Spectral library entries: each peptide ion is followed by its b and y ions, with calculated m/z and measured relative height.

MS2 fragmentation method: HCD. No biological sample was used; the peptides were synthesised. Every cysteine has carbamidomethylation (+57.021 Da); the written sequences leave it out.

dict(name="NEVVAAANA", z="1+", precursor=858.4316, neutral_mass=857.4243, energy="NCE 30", mass=np.array([204.10, 244.09, 275.14, 343.16, 346.17, 417.21, 442.23, 513.27, 516.28, 584.30, 655.34]), rel_int=np.array([80, 599, 50, 999, 40, 40, 290, 200, 30, 140, 50]), annotation=["y2", "b2", "y3", "b3", "y4", "y5", "b4", "b5", "y6", "b6", "b7"])

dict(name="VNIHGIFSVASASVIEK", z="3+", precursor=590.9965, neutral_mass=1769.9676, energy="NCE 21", mass=np.array([147.11, 214.12, 276.16, 367.21, 389.24, 391.22, 402.73, 434.74, 452.26, 464.26, 484.27, 488.31, 495.78, 519.79, 563.31, 569.31, 575.34, 598.82, 634.37, 642.34, 646.38, 733.41, 748.42, 779.44, 781.44, 804.45, 812.94, 836.46, 868.47, 903.51, 967.54, 990.55, 1038.57]), rel_int=np.array([30, 20, 40, 110, 40, 20, 270, 150, 50, 10, 310, 50, 30, 320, 110, 30, 310, 30, 60, 30, 350, 999, 20, 20, 80, 839, 20, 20, 270, 50, 180, 30, 70]), annotation=["y1", "b2", "y2", "y7++", "y3", "b7++", "y8++", "b8++", "y9++", "b4", "b9++", "y4", "y10++", "b10++", "b11++", "y11++", "y5", "b12++", "b6", "b13++", "y6", "y7", "b15++", "y15++", "b7", "y8", "b16++", "y16++", "b8", "y9", "b9", "y10", "b10"])

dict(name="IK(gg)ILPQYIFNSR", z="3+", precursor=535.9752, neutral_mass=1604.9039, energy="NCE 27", mass=np.array([175.12, 262.13, 291.70, 318.68, 340.23, 356.23, 376.19, 400.21, 404.26, 469.31, 485.79, 512.76, 523.26, 582.40, 636.35, 679.45, 799.41, 807.51, 927.47, 970.57, 1083.66]), rel_int=np.array([20, 20, 10, 70, 70, 40, 140, 30, 100, 100, 80, 70, 999, 509, 569, 80, 549, 500, 50, 250, 10]), annotation=["y1", "y4++", "b4++", "y5++", "b5++", "b2", "y3", "y6++", "b6++", "b3", "b7++", "y8++", "y4", "b4", "y5", "b5", "y6", "b6", "y7", "b7", "b8"])

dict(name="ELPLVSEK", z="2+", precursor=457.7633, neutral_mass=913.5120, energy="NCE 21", mass=np.array([243.13, 336.70, 363.19, 462.26, 575.34, 672.39]), rel_int=np.array([110, 999, 170, 80, 50, 529]), annotation=["b2", "y6++", "y3", "y4", "y5", "y6"])

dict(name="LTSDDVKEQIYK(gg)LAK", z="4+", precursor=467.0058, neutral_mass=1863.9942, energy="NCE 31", mass=np.array([147.11, 215.14, 218.15, 331.23, 368.72, 425.26, 444.72, 445.27, 508.75, 532.22, 550.96, 565.29, 573.37, 573.64, 584.64, 617.86, 667.40, 724.91, 736.44, 759.39, 782.42, 824.43, 825.94, 849.52, 888.43, 977.58, 1016.49, 1106.62, 1129.57, 1234.72]), rel_int=np.array([519, 569, 529, 569, 180, 40, 40, 20, 80, 100, 30, 40, 999, 20, 60, 440, 320, 450, 899, 30, 719, 20, 440, 180, 50, 90, 130, 160, 30, 20]), annotation=["y1", "b2", "y2", "y3", "y5++", "y6++", "b8++", "y10+++", "b9++", "b5", "y13+++", "b10++", "y4", "b14+++", "y14+++", "y9++", "y10++", "y11++", "y5", "b7", "y12++", "b13++", "y13++", "y6", "b8", "y7", "b9", "y8", "b10", "y9"])